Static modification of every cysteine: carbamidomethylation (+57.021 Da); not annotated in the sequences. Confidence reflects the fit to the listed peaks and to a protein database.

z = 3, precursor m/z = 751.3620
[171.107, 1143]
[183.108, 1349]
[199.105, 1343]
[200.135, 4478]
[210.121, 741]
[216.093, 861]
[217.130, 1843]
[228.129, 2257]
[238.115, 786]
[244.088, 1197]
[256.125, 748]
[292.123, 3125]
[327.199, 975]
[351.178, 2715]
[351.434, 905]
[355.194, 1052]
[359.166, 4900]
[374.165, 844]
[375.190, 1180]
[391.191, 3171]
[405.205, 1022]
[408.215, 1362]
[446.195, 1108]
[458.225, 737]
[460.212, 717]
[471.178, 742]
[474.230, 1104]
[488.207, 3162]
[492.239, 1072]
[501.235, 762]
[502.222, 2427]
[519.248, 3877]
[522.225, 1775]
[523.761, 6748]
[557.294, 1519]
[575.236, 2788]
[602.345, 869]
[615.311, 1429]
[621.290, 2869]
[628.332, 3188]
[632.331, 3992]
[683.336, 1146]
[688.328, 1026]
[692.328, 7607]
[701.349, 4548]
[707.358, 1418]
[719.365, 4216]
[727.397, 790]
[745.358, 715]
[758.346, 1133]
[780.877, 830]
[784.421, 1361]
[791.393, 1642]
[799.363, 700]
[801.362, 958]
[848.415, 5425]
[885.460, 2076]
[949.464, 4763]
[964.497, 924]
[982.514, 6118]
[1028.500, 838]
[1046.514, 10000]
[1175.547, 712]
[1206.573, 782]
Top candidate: QVYQISPFNEPTGVAVM[Oxidation]EAR
Confidence: confident, 99%
Formula: C99H154N26O32S; Theoretical neutral mass: 2251.0943 Da; Error: -13.4 ppm; Bonds covered: 14 of 19; Neutral mass: 2251.064 Da; Order not shown by the fragments: Q1-V2, P7-N9, E18-R20
Peak annotations:
[171.107, 1143] internal VA
[183.108, 1349] ?
[199.105, 1343] internal PT
[200.135, 4478] a2
[210.121, 741] b2-18
[216.093, 861] internal NE-28
[217.130, 1843] ?
[228.129, 2257] b2
[238.115, 786] internal PTG-18
[244.088, 1197] internal NE
[256.125, 748] internal PTG
[292.123, 3125] internal YQ
[327.199, 975] internal GVAV
[351.178, 2715] ?
[351.434, 905] ?
[355.194, 1052] internal PTGV
[359.166, 4900] internal PFN
[374.165, 844] b3-17
[375.190, 1180] y3
[391.191, 3171] b3
[405.205, 1022] internal YQI
[408.215, 1362] ?
[446.195, 1108] internal SPFN
[458.225, 737] y4-64
[460.212, 717] ?
[471.178, 742] ?
[474.230, 1104] ?
[488.207, 3162] internal PFNE
[492.239, 1072] internal YQIS
[501.235, 762] b4-18
[502.222, 2427] b4-17
[519.248, 3877] b4
[522.225, 1775] y4
[523.761, 6748] y10^2
[557.294, 1519] y5-64
[575.236, 2788] ?
[602.345, 869] ?
[615.311, 1429] b5-17
[621.290, 2869] y5
[628.332, 3188] y6-64
[632.331, 3992] b5
[683.336, 1146] ?
[688.328, 1026] ?
[692.328, 7607] y6
[701.349, 4548] b6-18
[707.358, 1418] ?
[719.365, 4216] b6
[727.397, 790] y7-64
[745.358, 715] precursor-18^3
[758.346, 1133] y14-18^2
[780.877, 830] ?
[784.421, 1361] y8-64
[791.393, 1642] y7
[799.363, 700] ?
[801.362, 958] ?
[848.415, 5425] y8
[885.460, 2076] y9-64
[949.464, 4763] y9
[964.497, 924] ?
[982.514, 6118] y10-64
[1028.500, 838] y10-18
[1046.514, 10000] y10
[1175.547, 712] y11
[1206.573, 782] b10

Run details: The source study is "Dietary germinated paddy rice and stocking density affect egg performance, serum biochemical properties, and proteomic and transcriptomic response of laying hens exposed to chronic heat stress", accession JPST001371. The sample was taken from Gallus gallus. Experimental condition: strain: Hy-line Brown; material: serum; heat stress: chronic cyclic 27-35 °C; method: nanoLC-MS/MS Q-TOF positive mode. Enzymatic digestion was performed using trypsin.